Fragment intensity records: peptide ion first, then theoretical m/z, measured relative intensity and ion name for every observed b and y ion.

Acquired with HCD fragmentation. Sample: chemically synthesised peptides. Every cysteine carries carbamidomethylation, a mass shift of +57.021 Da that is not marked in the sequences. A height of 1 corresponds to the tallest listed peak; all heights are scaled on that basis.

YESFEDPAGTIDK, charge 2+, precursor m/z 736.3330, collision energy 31
(147.113,0.13) y1; (293.113,0.69) b2; (351.195,0.05) y7^2
(380.145,0.22) b3; (476.271,0.04) y4; (527.214,0.05) b4
(533.293,0.20) y5; (546.764,0.01) y10^2; (590.280,0.10) y11^2
(604.330,0.07) y6; (701.383,1.00) y7; (771.283,0.01) b6
(816.410,0.35) y8; (939.373,0.01) b8; (945.452,0.25) y9
(1092.521,0.20) y10; (1097.442,0.02) b10; (1179.553,0.60) y11

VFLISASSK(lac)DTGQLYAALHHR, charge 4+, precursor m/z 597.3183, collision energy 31
(175.119,1.00) y1; (188.112,0.04) y4^3; (225.122,0.08) y3^2
(247.144,0.52) b2; (281.664,0.01) y4^2; (312.178,0.32) y2
(317.183,0.09) y5^2; (352.701,0.13) y6^2; (360.228,0.42) b3
(389.212,0.05) y10^3; (434.233,0.05) y7^2; (449.237,0.39) y3
(473.312,0.10) b4; (490.775,0.05) y8^2; (527.943,0.05) y13^3
(554.804,0.07) y9^2; (556.953,0.06) y14^3; (562.321,0.05) y4
(583.315,0.56) y10^2; (631.381,0.01) b6; (633.358,0.59) y5
(633.839,0.12) y11^2; (639.832,0.04) b12^2; (691.352,0.55) y12^2
(704.395,0.40) y6; (805.445,0.07) b8; (834.926,0.16) y14^2
(867.458,0.36) y7; (913.961,0.07) y16^2; (957.477,0.22) y17^2
(980.542,0.20) y8; (1165.623,0.07) y10

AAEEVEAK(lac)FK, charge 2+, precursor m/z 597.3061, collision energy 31
(143.081,1.00) b2; (147.113,0.15) y1; (272.124,0.27) b3
(294.181,0.31) y2; (397.226,0.07) y6^2; (401.167,0.26) b4
(494.297,0.27) y3; (500.235,0.04) b5; (561.787,0.01) y9^2
(565.334,0.49) y4; (694.377,0.90) y5; (793.445,0.62) y6
(900.431,0.01) b8; (922.488,0.41) y7; (1051.531,0.28) y8
(1122.568,0.04) y9

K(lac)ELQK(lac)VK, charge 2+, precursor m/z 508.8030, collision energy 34
(147.113,0.38) y1; (246.181,0.14) y2; (330.166,0.38) b2
(386.216,0.01) b5^2; (435.750,0.01) b6^2; (443.250,0.15) b3
(446.297,0.32) y3; (571.309,0.13) b4; (574.356,0.23) y4
(687.440,1.00) y5; (771.425,0.05) b5; (816.483,0.49) y6
(870.493,0.04) b6

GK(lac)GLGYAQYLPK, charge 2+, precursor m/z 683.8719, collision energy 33
(147.113,0.20) y1; (244.166,0.89) y2; (258.145,0.62) b2
(315.166,1.00) b3; (357.250,0.18) y3; (360.190,0.02) b7^2
(428.250,0.11) b4; (485.272,0.02) b5; (520.313,0.15) y4
(648.372,0.11) y5; (719.409,0.26) y6; (882.472,0.13) y7
(939.493,0.75) y8; (1010.494,0.01) b9; (1052.578,0.17) y9
(1109.599,0.83) y10; (1123.578,0.02) b10

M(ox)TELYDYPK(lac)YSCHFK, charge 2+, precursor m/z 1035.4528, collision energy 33
(147.113,0.13) y1; (249.090,1.00) b2; (294.181,0.10) y2
(378.133,0.61) b3; (431.240,0.18) y3; (491.217,0.24) b4
(769.307,0.06) b6

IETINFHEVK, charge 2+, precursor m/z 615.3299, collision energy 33
(147.113,0.30) y1; (243.134,0.83) b2; (246.181,0.15) y2
(344.182,0.19) b3; (375.224,0.08) y3; (387.201,0.03) y6^2
(443.743,0.04) y7^2; (494.267,0.13) y8^2; (512.283,0.30) y4
(558.788,0.03) y9^2; (659.351,0.19) y5; (773.394,0.71) y6
(855.436,0.03) b7; (886.478,0.30) y7; (984.479,0.05) b8
(987.526,1.00) y8; (1116.568,0.34) y9

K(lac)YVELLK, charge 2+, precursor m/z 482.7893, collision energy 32
(147.113,0.74) y1; (260.197,0.30) y2; (301.200,0.02) y5^2
(364.187,0.35) b2; (373.281,0.19) y3; (463.255,0.17) b3
(502.324,0.29) y4; (592.298,0.26) b4; (601.392,1.00) y5
(705.382,0.13) b5; (764.455,0.65) y6

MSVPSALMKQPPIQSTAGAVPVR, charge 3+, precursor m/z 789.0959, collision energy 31
(175.119,0.28) y1; (219.080,0.01) b2; (271.176,0.01) y5^2
(274.187,0.01) y2; (318.148,0.03) b3; (335.206,0.01) y7^2
(371.240,0.34) y3; (470.309,0.10) y4; (473.248,0.01) b9^2
(493.275,0.03) y10^2; (502.233,0.01) b5; (537.278,0.05) b10^2
(541.346,0.07) y5; (549.817,0.03) y11^2; (598.367,0.56) y6
(646.870,1.00) y13^2; (669.404,0.29) y7; (690.873,0.01) b13^2
(770.452,0.24) y8; (798.418,0.01) b15^2; (857.484,0.28) y9
(932.527,0.01) y18^2; (948.490,0.01) b19^2; (985.543,0.17) y10
(1073.548,0.01) b10; (1195.679,0.06) y12; (1292.732,0.38) y13
(1420.791,0.03) y14

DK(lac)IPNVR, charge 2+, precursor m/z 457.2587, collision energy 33
(175.119,0.10) y1; (243.145,0.02) y4^2; (274.187,0.02) y2
(299.687,0.01) y5^2; (316.150,0.36) b2; (388.230,0.02) y3
(429.234,0.03) b3; (485.283,1.00) y4; (526.287,0.01) b4
(598.367,0.36) y5; (798.483,0.01) y6

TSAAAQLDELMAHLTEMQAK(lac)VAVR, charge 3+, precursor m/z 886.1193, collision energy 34
(175.119,0.12) y1; (189.087,0.03) b2; (260.124,0.03) b3
(274.187,0.02) y2; (345.224,0.02) y3; (715.446,0.02) y6
(887.411,1.00) b9; (974.545,0.04) y8; (1103.588,0.02) y9
(1204.635,0.07) y10; (1317.719,0.06) y11; (1454.778,0.05) y12
(1525.816,0.04) y13